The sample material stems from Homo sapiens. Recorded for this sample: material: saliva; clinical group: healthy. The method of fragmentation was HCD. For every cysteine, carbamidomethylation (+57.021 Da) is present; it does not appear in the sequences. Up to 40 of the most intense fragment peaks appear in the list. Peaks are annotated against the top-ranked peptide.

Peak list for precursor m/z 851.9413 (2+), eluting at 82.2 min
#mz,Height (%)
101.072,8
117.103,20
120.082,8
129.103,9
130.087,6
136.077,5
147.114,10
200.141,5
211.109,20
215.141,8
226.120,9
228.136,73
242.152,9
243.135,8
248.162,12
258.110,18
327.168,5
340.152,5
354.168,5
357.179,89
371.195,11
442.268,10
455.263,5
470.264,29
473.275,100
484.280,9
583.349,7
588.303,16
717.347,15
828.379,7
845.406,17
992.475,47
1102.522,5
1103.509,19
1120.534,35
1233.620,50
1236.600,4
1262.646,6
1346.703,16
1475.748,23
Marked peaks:
101.07 Imm-Q
120.08 Imm-F
129.10 y1-H2O+
130.09 y1-NH3+
147.11 y1+
200.14 a2+
211.11 b2-NH3+
215.14 int. EI-CO
226.12 int. PQ
228.14 b2+
242.15 int. LQ
243.14 int. EI
248.16 y2+
258.11 int. QE
327.17 int. PQT
340.15 b3-NH3+
357.18 b3+
371.20 int. QEI
442.27 a4+
455.26 y4-H2O+
470.26 b4+
473.28 y4+
484.28 int. QEIL
583.35 b5+
588.30 y5+
717.35 y6+
828.38 y7-NH3+
845.41 y7+
992.48 y8+
1102.52 y9-H2O+
1103.51 y9-NH3+
1120.53 y9+
1233.62 y10+
1346.70 y11+
1475.75 y12+
Top hit: VQEILQFQEDPQTK
Confidence in the match: confident
Formula: C75H119N19O26
Monoisotopic mass: 1701.8574 Da
Precursor mass error: +6.3 ppm
From protein: Periplakin (PPL, O60437)
Residues: 1292-1305
Protein's organism: Homo sapiens
Neutral mass: 1701.868 Da